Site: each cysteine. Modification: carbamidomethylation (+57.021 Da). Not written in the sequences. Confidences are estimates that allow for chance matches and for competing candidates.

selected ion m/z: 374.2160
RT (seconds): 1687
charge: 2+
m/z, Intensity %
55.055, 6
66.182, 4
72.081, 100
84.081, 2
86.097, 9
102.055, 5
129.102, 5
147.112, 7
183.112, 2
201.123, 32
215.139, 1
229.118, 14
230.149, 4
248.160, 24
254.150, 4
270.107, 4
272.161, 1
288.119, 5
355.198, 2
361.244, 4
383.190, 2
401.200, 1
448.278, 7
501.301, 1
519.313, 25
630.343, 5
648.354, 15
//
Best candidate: VEASITK
Chance of being right: 0.99
Modified residues: none | Formula: C32H58N8O12 | Theoretical neutral mass: 746.4174 Da | Precursor error: +0.0 ppm | Bond coverage: 6 of 6 | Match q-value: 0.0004 | Precursor neutral mass: 746.417 Da
Peak annotations:
72.081	V immonium
84.081	K-NH3 immonium
86.097	L/I immonium
102.055	E immonium
129.102	y1-H2O
147.112	y1
201.123	a2
215.139	internal IT
229.118	b2
230.149	y2-H2O
248.160	y2
270.107	internal EAS-H2O
272.161	a3
288.119	internal EAS
361.244	y3
401.200	internal EASI
448.278	y4
501.301	y5-H2O
519.313	y5
630.343	y6-H2O
648.354	y6

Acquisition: Cleaved with trypsin. The experiment used Q Exactive Plus as its mass spectrometer.